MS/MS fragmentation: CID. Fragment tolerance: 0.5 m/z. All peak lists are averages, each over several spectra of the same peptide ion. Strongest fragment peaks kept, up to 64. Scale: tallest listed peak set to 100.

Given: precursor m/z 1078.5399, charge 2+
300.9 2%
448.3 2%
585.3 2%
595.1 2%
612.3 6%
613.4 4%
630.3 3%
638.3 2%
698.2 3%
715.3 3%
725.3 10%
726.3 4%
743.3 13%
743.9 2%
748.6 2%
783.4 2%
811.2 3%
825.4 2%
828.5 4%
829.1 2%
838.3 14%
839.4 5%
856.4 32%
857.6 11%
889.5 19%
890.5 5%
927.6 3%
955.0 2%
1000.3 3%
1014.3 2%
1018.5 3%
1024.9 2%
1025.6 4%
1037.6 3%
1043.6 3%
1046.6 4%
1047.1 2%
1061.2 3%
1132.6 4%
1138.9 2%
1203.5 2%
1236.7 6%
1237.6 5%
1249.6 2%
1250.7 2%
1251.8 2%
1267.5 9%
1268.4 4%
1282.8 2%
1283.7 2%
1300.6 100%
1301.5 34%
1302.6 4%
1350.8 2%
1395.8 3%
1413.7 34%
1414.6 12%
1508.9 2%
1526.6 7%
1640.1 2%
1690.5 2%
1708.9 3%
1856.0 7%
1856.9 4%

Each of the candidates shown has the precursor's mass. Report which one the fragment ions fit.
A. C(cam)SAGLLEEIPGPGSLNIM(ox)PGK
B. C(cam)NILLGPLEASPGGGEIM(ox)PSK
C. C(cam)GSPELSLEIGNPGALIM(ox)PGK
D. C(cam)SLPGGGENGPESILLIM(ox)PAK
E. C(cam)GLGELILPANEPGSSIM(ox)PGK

Option E: C(cam)GLGELILPANEPGSSIM(ox)PGK. The b and y ions that match come to 6 for A, 3 for B, 4 for C, 1 for D and 19 for E.

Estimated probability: 99%
Peak annotations:
m/z 448.3: y4
m/z 612.3: b6-H2O
m/z 715.3: a7
m/z 725.3: b7-H2O
m/z 726.3: b7-H2O isotope
m/z 743.3: b7
m/z 828.5: a8
m/z 838.3: b8-H2O
m/z 839.4: b8-H2O isotope
m/z 856.4: b8
m/z 857.6: b8 isotope
m/z 889.5: y9
m/z 890.5: y9 isotope
m/z 1018.5: y10
m/z 1132.6: y11
m/z 1203.5: y12
m/z 1249.6: b12-H2O
m/z 1267.5: b12
m/z 1268.4: b12 isotope
m/z 1283.7: y13-NH3
m/z 1300.6: y13
m/z 1301.5: y13 isotope
m/z 1395.8: y14-H2O
m/z 1413.7: y14
m/z 1414.6: y14 isotope
m/z 1526.6: y15
m/z 1708.9: b17
m/z 1856.0: b18
m/z 1856.9: b18 isotope